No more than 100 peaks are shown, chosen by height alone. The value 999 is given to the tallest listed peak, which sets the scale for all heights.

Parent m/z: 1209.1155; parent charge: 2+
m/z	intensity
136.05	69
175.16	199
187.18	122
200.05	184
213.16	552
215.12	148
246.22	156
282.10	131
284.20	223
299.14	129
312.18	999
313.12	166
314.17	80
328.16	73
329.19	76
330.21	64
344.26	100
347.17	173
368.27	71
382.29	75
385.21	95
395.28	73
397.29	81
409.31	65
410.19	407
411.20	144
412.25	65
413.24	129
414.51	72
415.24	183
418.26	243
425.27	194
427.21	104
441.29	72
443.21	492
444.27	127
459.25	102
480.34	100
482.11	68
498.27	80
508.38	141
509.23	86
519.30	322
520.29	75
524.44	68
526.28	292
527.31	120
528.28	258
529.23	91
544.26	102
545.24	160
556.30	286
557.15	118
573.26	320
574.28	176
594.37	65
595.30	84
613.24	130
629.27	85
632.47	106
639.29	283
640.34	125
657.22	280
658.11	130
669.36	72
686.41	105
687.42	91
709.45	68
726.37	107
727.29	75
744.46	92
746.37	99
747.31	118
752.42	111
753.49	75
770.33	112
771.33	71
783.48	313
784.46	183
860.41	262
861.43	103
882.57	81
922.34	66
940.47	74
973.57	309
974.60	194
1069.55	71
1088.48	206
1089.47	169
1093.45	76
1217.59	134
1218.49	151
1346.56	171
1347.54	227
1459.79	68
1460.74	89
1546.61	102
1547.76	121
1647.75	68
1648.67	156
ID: LTPDVMLTSIEEDINNLTATAR (prob. 0.99)
Mods: none
Formula: C102H173N27O38S
Backbone bonds with an ion: 20 of 21
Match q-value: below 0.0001
Protein match: Uncharacterized protein (SPN3US_0028, G5DEC1)
Observed mass: 2416.216 Da
Order not fixed by the main ion series: L1-T2
Fragment ions:
m/z 175.16: y1
m/z 246.22: y2
m/z 347.17: y3
m/z 418.26: y4
m/z 519.30: y5
m/z 632.47: y6
m/z 746.37: y7
m/z 860.41: y8
m/z 973.57: y9
m/z 1088.48: y10
m/z 1217.59: y11
m/z 1346.56: y12
m/z 1459.79: y13
m/z 1546.61: y14
m/z 1647.75: y15
m/z 215.12: b2
m/z 312.18: b3
m/z 427.21: b4
m/z 526.28: b5
m/z 657.22: b6
m/z 770.33: b7
m/z 329.19: y3-H2O
m/z 409.31: b4-H2O
m/z 639.29: b6-H2O
m/z 752.42: b7-H2O
m/z 940.47: b9-H2O
m/z 187.18: a2
m/z 284.20: a3
m/z 498.27: a5
m/z 629.27: a6
m/z 520.29: y5 13C
m/z 527.31: b5 13C
m/z 640.34: b6-H2O 13C
m/z 658.11: b6 13C
m/z 771.33: b7 13C
m/z 861.43: y8 13C
m/z 974.60: y9 13C
m/z 1089.47: y10 13C
m/z 1547.76: y14 13C

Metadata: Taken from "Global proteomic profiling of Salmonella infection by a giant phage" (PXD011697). The origin of the sample is Salmonella phage SPN3US. Sample details: material: cells; medium: M9CA medium with glucose. Proteolysis was carried out with trypsin. The data come from Orbitrap Fusion Lumos. Fragment masses are of low resolution, good to about 0.5 m/z.